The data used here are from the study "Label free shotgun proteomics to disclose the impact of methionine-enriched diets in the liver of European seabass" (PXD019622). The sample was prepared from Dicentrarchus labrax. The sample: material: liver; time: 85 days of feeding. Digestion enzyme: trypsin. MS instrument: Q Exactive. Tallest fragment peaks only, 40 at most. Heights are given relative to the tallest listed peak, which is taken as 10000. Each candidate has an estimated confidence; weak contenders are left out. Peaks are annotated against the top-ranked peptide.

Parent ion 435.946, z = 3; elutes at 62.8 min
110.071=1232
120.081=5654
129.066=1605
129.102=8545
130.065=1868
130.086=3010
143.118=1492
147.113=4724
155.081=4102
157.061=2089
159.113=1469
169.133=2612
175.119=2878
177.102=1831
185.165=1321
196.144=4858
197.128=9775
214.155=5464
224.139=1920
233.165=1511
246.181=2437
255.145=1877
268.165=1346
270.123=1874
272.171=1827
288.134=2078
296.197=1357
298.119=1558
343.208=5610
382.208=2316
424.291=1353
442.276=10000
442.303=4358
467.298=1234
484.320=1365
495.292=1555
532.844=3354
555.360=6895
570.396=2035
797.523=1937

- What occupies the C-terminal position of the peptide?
  K, that is, lysine.

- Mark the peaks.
  147.113  y1
246.181  y2
442.303  y4
570.396  y5
797.523  y7
484.320  y9++
532.844  y10++
129.102  y1-H2O
130.086  y1-NH3
424.291  y4-H2O
224.139  b2-H2O
214.155  a2
268.165  LPG internal
296.197  PVV internal
382.208  PGIN internal
495.292  PGINI internal

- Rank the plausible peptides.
  QLPGINIKPVVK, 0.99